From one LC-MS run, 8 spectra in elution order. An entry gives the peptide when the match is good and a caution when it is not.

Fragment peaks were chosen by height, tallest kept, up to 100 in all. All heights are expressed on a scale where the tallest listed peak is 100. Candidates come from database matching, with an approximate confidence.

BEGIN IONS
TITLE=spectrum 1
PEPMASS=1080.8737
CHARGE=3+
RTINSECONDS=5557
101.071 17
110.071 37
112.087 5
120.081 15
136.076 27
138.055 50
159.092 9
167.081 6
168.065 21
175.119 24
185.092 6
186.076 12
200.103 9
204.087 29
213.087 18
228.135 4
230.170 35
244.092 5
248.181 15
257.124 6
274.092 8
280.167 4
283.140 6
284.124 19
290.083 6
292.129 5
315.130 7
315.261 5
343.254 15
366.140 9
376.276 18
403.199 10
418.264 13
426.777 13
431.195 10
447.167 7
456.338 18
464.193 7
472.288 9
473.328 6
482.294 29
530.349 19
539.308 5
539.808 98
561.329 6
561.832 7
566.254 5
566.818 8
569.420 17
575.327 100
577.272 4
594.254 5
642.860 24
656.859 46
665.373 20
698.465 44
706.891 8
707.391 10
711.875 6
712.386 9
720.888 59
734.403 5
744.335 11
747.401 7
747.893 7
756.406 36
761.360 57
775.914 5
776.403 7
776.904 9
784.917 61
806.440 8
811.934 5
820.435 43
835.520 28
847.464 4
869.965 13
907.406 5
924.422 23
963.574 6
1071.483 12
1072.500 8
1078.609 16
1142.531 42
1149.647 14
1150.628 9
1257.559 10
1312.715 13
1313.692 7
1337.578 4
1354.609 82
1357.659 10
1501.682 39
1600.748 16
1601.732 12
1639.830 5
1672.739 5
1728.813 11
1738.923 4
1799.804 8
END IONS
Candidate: [TMT6plex]-LLLEHQDAYQAGAVFPDAFYPSIC[Carbamidomethyl]ER via the M+1 peak
Match confidence: high
Elemental formula: C145[13C]4H220N35[15N]O43S; Theoretical neutral mass: 3238.5960 Da; Protein match: Phosphatidylinositol-glycan-specific phospholipase D (GPLD1, A0A8P0PCS1); Position in protein: 55-80
Peak annotations: 175.119 (y1) | 464.193 (y3) | 577.272 (y4) | 761.360 (y6) | 924.422 (y7) | 1071.483 (y8) | 1142.531 (y9) | 1257.559 (y10) | 1354.609 (y11) | 1501.682 (y12) | 1600.748 (y13) | 1728.813 (y15) | 343.254 (b1) | 456.338 (b2) | 569.420 (b3) | 698.465 (b4) | 835.520 (b5) | 418.264 (b5++) | 963.574 (b6) | 482.294 (b6++) | 1078.609 (b7) | 539.808 (b7++) | 1149.647 (b8) | 575.327 (b8++) | 1312.715 (b9) | 656.859 (b9++) | 720.888 (b10++) | 756.406 (b11++) | 784.917 (b12++) | 820.435 (b13++) | 1738.923 (b14) | 869.965 (b14++) | 447.167 (y3-NH3) | 744.335 (y6-NH3) | 907.406 (y7-NH3) | 1337.578 (y11-NH3) | 1072.500 (y19-H2O++) | 566.818 (b8-NH3++) | 747.401 (b11-H2O++) | 747.893 (b11-NH3++) | 775.914 (b12-H2O++) | 776.403 (b12-NH3++) | 315.261 (a1) | 167.081 (PS-H2O internal) | 185.092 (PS internal) | 200.103 (QA internal) | 213.087 (PD internal) | 228.135 (GAV internal) | 244.092 (QD internal) | 257.124 (QAG internal) | 284.124 (PDA internal) | 290.083 (C[Carbamidomethyl]E internal) | 292.129 (YQ internal) | 315.130 (QDA internal) | 431.195 (FPDA internal) | 594.254 (PDAFY internal) | 101.071 (imm. Q) | 110.071 (imm. H) | 112.087 (imm. R-NH3) | 120.081 (imm. F) | 136.076 (imm. Y) | 230.170 (whole tag) | 776.904 (b12-NH3++ isotope)

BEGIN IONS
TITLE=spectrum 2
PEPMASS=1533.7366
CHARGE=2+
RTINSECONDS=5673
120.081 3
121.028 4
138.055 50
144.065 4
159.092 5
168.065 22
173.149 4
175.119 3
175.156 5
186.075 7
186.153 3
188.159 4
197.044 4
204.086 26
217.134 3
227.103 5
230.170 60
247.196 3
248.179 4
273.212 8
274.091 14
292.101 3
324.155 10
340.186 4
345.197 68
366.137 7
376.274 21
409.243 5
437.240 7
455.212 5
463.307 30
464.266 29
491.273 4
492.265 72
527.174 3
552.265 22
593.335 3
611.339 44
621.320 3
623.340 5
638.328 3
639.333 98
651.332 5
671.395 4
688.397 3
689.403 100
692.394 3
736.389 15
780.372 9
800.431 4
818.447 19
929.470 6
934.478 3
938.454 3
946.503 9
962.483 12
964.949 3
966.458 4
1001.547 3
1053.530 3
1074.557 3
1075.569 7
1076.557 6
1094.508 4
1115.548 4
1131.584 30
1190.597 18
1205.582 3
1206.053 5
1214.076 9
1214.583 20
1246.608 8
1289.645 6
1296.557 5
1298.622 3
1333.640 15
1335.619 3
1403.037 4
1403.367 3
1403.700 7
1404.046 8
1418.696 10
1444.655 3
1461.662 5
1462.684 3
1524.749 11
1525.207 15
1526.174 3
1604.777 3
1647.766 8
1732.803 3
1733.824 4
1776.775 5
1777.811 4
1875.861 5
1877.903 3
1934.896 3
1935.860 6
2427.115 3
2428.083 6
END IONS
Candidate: [TMT6plex]-DFFPPEIDVEWQSN[Deamidated]GQQEPESK[TMT6plex] via the M+1 peak
Match confidence: fairly high
Elemental formula: C132[13C]8H203N29[15N]2O46; Theoretical neutral mass: 3064.4708 Da
Peak annotations: 376.274 (y1) | 463.307 (y2) | 689.403 (y4) | 818.447 (y5) | 946.503 (y6) | 1074.557 (y7) | 1131.584 (y8) | 1246.608 (y9) | 1333.640 (y10) | 1647.766 (y12) | 1875.861 (y14) | 938.454 (y14++) | 2427.115 (y19) | 1214.076 (y19++) | 345.197 (b1) | 492.265 (b2) | 639.333 (b3) | 736.389 (b4) | 962.483 (b6) | 1075.569 (b7) | 1190.597 (b8) | 1289.645 (b9) | 1418.696 (b10) | 1604.777 (b11) | 1934.896 (b14) | 671.395 (y4-H2O) | 800.431 (y5-H2O) | 929.470 (y6-NH3) | 1444.655 (y11-NH3) | 1205.582 (y19-NH3++) | 621.320 (b3-H2O) | 464.266 (a2) | 611.339 (a3) | 1524.749 (precursor-NH3++) | 227.103 (PE internal) | 324.155 (PPE internal) | 340.186 (PEI internal) | 437.240 (PPEI internal) | 455.212 (PEID internal) | 552.265 (PPEID internal) | 651.332 (PPEIDV internal) | 120.081 (imm. F) | 159.092 (imm. W) | 230.170 (whole tag) | 1214.583 (y19++ isotope)

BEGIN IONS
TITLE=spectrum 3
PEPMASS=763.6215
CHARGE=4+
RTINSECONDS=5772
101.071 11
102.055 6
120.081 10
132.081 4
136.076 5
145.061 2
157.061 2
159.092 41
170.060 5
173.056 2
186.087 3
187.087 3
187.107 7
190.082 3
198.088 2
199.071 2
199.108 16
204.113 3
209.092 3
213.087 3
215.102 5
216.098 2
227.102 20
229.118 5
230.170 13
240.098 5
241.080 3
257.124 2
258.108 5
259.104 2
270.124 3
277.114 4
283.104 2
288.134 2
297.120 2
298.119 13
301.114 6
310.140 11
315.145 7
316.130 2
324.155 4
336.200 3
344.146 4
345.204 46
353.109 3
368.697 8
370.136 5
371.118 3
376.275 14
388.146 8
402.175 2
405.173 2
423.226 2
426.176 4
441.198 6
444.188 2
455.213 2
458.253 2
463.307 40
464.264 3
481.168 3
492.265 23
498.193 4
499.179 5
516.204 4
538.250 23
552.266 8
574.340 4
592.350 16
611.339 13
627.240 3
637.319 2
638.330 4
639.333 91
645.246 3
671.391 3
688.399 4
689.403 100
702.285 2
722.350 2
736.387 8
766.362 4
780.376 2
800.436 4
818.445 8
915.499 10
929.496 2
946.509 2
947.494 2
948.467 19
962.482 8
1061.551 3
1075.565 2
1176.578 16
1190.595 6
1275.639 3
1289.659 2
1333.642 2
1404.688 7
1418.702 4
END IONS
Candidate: [TMT6plex]-DFFPPDIDVEWQSN[Deamidated]GQQEPESK[TMT6plex]
Match confidence: fairly high
Elemental formula: C131[13C]8H201N29[15N]2O46; Theoretical neutral mass: 3050.4551 Da
Peak annotations: 376.275 (y1) | 463.307 (y2) | 592.350 (y3) | 689.403 (y4) | 345.204 (y4++) | 818.445 (y5) | 946.509 (y6) | 1333.642 (y10) | 492.265 (b2) | 639.333 (b3) | 736.387 (b4) | 948.467 (b6) | 1061.551 (b7) | 1176.578 (b8) | 1275.639 (b9) | 1404.688 (b10) | 574.340 (y3-H2O) | 671.391 (y4-H2O) | 336.200 (y4-H2O++) | 800.436 (y5-H2O) | 722.350 (y11-H2O++) | 611.339 (a3) | 145.061 (N[Deamidated]G-CO internal) | 173.056 (N[Deamidated]G internal) | 186.087 (GQ internal) | 187.107 (DV-CO internal) | 198.088 (QS-H2O internal) | 199.108 (EP-CO internal) | 209.092 (EP-H2O internal) | 213.087 (PD internal) | 215.102 (DV internal) | 216.098 (QS internal) | 227.102 (EP internal) | 229.118 (DI internal) | 240.098 (QE-H2O internal) | 257.124 (QQ internal) | 258.108 (QE internal) | 288.134 (EW-CO internal) | 298.119 (EW-H2O internal) | 301.114 (N[Deamidated]GQ internal) | 310.140 (PPD internal) | 315.145 (WQ internal) | 316.130 (EW internal) | 344.146 (DID internal) | 388.146 (QSN[Deamidated]G internal) | 402.175 (WQS internal) | 423.226 (PPDI internal) | 426.176 (EWQ-H2O internal) | 441.198 (PDID internal) | 444.188 (EWQ internal) | 538.250 (PPDID internal) | 637.319 (PPDIDV internal) | 101.071 (imm. Q) | 102.055 (imm. E) | 120.081 (imm. F) | 159.092 (imm. W) | 230.170 (whole tag)

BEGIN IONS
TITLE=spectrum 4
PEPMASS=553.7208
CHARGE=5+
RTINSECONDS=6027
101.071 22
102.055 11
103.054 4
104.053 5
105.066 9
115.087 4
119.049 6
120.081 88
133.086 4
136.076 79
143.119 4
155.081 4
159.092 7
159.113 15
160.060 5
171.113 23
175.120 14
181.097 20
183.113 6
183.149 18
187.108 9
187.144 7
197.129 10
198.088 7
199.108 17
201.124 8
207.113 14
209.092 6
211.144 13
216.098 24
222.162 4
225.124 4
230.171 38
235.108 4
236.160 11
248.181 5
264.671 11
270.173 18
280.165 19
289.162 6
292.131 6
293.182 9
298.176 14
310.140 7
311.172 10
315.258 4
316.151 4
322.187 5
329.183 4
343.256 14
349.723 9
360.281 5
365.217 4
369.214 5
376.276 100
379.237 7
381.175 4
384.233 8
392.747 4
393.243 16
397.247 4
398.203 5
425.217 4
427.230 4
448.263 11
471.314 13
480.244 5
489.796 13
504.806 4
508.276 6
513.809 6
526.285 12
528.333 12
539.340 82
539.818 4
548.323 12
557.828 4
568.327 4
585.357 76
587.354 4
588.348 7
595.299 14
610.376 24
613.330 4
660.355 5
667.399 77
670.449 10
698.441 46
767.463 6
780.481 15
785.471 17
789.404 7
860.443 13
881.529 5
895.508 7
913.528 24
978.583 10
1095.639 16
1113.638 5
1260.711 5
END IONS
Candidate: [TMT6plex]-LQGGLSQLSFPLSVEPTLGAYK[TMT6plex] via the M+1 peak
Match confidence: high
Elemental formula: C122[13C]8H209N27[15N]2O36; Theoretical neutral mass: 2762.5624 Da
Peak annotations: 376.276 (y1) | 539.340 (y2) | 270.173 (y2++) | 610.376 (y3) | 667.399 (y4) | 780.481 (y5) | 881.529 (y6) | 978.583 (y7) | 489.796 (y7++) | 343.256 (b1) | 471.314 (b2) | 528.333 (b3) | 585.357 (b4) | 698.441 (b5) | 785.471 (b6) | 913.528 (b7) | 1113.638 (b9) | 1260.711 (b10) | 568.327 (b4-NH3) | 767.463 (b6-H2O) | 1095.639 (b9-H2O) | 315.258 (a1) | 670.449 (a5) | 143.119 (GL-CO internal) | 159.113 (SV-CO internal) | 171.113 (GL internal) | 181.097 (PT-H2O internal) | 183.113 (LS-H2O internal) | 183.149 (PL-CO internal) | 187.108 (SV internal) | 198.088 (SQ-H2O internal) | 199.108 (PT internal) | 201.124 (LS internal) | 207.113 (SF-CO internal) | 211.144 (PL internal) | 216.098 (SQ internal) | 235.108 (SF internal) | 280.165 (PLS-H2O internal) | 292.131 (GAY internal) | 298.176 (PLS internal) | 311.172 (LSQ-H2O internal) | 316.151 (SVE internal) | 329.183 (LSQ internal) | 369.214 (PTLG internal) | 397.247 (PLSV internal) | 526.285 (PLSVE internal) | 101.071 (imm. Q) | 102.055 (imm. E) | 120.081 (imm. F) | 136.076 (imm. Y) | 230.171 (whole tag)

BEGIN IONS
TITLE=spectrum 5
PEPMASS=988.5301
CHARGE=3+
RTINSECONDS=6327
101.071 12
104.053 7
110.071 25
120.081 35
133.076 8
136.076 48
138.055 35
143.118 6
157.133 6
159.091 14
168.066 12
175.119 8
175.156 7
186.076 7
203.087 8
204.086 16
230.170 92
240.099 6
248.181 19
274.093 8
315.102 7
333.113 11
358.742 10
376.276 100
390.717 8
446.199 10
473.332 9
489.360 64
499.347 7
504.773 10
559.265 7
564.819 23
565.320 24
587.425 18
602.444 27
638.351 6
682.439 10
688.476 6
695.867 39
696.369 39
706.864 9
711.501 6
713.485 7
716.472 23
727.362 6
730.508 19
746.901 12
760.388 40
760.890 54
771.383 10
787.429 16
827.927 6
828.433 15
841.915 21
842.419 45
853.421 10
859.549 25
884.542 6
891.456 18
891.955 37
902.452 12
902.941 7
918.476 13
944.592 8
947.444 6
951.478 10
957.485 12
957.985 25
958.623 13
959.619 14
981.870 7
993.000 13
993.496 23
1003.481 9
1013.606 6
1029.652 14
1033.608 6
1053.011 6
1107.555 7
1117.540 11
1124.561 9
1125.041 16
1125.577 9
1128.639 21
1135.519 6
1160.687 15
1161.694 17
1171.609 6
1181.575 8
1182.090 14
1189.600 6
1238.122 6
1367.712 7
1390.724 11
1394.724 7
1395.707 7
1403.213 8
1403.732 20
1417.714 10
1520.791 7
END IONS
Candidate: [TMT6plex]-K[TMT6plex]EPAEDFDEYVMAVEQIIK[TMT6plex] and a sodium ion in place of a proton (+21.982 Da), position not fixed by the fragments
Match confidence: fairly high
Protein match: Complement C3 (C3, A0A8C0NYP3); Position in protein: 1602-1620
Peak annotations: 376.276 (y1) | 489.360 (y2) | 602.444 (y3) | 730.508 (y4) | 859.549 (y5) | 958.623 (y6) | 1029.652 (y7) | 1160.687 (y8) | 787.429 (y11++) | 918.476 (y13++) | 1124.561 (y17++) | 587.425 (b1) | 716.472 (b2) | 358.742 (b2++) | 1013.606 (b5) | 1128.639 (b6) | 564.819 (b6++) | 638.351 (b7++) | 1390.724 (b8) | 695.867 (b8++) | 771.383 (b9++) | 902.452 (b11++) | 1003.481 (b13++) | 1053.011 (b14++) | 1117.540 (b15++) | 1181.575 (b16++) | 1238.122 (b17++) | 713.485 (y4-NH3) | 688.476 (a2) | 101.071 (imm. Q) | 104.053 (imm. M) | 120.081 (imm. F) | 136.076 (imm. Y) | 230.170 (whole tag) | 565.320 (b6++ isotope) | 696.369 (b8++ isotope) | 959.619 (y6 isotope) | 1161.694 (y8 isotope)

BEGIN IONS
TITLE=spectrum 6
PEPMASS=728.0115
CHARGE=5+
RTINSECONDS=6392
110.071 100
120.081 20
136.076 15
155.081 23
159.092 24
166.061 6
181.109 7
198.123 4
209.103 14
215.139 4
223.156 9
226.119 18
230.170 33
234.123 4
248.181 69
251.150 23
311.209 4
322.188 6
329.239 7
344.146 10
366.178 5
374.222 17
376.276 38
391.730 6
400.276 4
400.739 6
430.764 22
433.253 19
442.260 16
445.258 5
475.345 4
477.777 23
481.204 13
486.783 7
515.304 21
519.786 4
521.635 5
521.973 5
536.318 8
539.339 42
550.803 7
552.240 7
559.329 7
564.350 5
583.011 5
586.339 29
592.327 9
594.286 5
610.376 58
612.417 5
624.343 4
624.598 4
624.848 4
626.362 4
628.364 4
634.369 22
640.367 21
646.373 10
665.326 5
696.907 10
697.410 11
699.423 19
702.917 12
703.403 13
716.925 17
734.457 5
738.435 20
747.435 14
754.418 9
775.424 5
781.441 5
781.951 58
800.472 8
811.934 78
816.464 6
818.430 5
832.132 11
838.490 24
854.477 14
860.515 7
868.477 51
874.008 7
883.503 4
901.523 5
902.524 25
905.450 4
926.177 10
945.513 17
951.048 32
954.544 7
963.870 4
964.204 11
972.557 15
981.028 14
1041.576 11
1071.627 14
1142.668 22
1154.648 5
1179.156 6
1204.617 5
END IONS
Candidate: [TMT6plex]-SQFPESWLWTIEILNEPEK[TMT6plex]N[Deamidated]GISTK[TMT6plex] via the M+1 peak
Match confidence: low
Peak annotations: 376.276 (y1) | 564.350 (y3) | 734.457 (y5) | 716.925 (y9++) | 781.441 (y10++) | 445.258 (b2) | 592.327 (b3) | 818.430 (b5) | 905.450 (b6) | 1204.617 (b8) | 120.081 (imm. F) | 159.092 (imm. W) | 230.170 (whole tag)

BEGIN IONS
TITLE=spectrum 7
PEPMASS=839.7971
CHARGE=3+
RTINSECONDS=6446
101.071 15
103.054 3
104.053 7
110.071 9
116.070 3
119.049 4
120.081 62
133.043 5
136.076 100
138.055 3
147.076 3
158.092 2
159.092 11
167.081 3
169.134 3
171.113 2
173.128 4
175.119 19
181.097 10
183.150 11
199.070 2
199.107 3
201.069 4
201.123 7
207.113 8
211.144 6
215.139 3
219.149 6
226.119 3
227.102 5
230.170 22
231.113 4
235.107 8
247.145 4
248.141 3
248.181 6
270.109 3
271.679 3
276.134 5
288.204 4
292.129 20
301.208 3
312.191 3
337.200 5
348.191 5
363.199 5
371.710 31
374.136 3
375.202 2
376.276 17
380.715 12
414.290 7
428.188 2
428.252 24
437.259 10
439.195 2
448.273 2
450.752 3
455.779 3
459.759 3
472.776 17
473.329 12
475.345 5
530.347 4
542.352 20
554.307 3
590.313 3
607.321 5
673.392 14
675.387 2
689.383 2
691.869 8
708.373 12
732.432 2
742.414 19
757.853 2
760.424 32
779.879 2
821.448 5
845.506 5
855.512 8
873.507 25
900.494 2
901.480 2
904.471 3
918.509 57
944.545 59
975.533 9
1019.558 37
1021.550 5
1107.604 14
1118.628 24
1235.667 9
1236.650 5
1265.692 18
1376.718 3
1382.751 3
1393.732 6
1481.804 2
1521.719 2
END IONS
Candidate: [TMT6plex]-ALQMSLAYQFVTP[Oxidation]LTSMTIR via the M+1 peak
Match confidence: fairly high
Elemental formula: C110[13C]4H187N26[15N]O32S2; Theoretical neutral mass: 2515.3381 Da; Protein match: Inter-alpha-trypsin inhibitor heavy chain H1 (ITIH1, A0A8I3Q1V1); Position in protein: 592-611
Peak annotations: 175.119 (y1) | 288.204 (y2) | 607.321 (y5) | 708.373 (y6) | 821.448 (y7) | 301.208 (b1) | 414.290 (b2) | 542.352 (b3) | 673.392 (b4) | 760.424 (b5) | 873.507 (b6) | 944.545 (b7) | 1107.604 (b8) | 1235.667 (b9) | 1481.804 (b11) | 158.092 (y1-NH3) | 742.414 (b5-H2O) | 732.432 (a5) | 173.128 (SL-CO internal) | 201.123 (SL internal) | 207.113 (AY-CO internal) | 215.139 (LT internal) | 219.149 (FV-CO internal) | 235.107 (AY internal) | 247.145 (FV internal) | 248.141 (QF-CO internal) | 276.134 (QF internal) | 292.129 (YQ internal) | 348.191 (LAY internal) | 375.202 (QFV internal) | 439.195 (YQF internal) | 101.071 (imm. Q) | 104.053 (imm. M) | 120.081 (imm. F) | 136.076 (imm. Y) | 230.170 (whole tag)

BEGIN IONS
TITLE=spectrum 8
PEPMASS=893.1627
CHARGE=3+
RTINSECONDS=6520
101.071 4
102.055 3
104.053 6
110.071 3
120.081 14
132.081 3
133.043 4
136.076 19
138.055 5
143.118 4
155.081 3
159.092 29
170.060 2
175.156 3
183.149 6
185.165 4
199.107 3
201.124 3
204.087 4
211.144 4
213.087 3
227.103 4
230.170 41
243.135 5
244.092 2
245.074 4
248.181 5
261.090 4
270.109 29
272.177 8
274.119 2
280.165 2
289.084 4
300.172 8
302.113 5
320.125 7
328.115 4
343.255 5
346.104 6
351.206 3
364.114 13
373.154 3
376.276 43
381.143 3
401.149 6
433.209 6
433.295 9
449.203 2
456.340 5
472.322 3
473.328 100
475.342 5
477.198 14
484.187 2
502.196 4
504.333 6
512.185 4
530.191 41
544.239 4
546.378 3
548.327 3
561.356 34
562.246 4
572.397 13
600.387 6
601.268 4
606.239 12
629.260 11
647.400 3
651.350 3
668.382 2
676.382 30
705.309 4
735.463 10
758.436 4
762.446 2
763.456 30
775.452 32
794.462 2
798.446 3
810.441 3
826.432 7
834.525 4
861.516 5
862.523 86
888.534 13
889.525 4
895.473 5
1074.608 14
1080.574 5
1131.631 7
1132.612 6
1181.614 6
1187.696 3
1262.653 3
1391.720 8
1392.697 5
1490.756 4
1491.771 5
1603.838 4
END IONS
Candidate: [TMT6plex]-LISGYVPGDMEVIWLVDGQK[TMT6plex]
Match confidence: high
Elemental formula: C118[13C]8H199N25[15N]2O34S; Theoretical neutral mass: 2676.4603 Da
Peak annotations: 376.276 (y1) | 504.333 (y2) | 561.356 (y3) | 676.382 (y4) | 775.452 (y5) | 888.534 (y6) | 1074.608 (y7) | 1187.696 (y8) | 343.255 (b1) | 456.340 (b2) | 600.387 (b4) | 763.456 (b5) | 862.523 (b6) | 1131.631 (b9) | 1262.653 (b10) | 1391.720 (b11) | 1490.756 (b12) | 1603.838 (b13) | 758.436 (y5-NH3) | 572.397 (a4) | 735.463 (a5) | 834.525 (a6) | 155.081 (PG internal) | 201.124 (IS internal) | 261.090 (ME internal) | 270.109 (PGD internal) | 272.177 (IW-CO internal) | 300.172 (IW internal) | 401.149 (PGDM internal) | 530.191 (PGDME internal) | 629.260 (PGDMEV internal) | 101.071 (imm. Q) | 102.055 (imm. E) | 104.053 (imm. M) | 136.076 (imm. Y) | 159.092 (imm. W) | 230.170 (whole tag) | 1491.771 (b12 isotope)

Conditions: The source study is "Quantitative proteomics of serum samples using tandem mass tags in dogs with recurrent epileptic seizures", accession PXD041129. This one is from Canis lupus. Recorded for this sample: material: serum. Proteins were subjected to digestion with trypsin. Mass spectrometer: Q Exactive.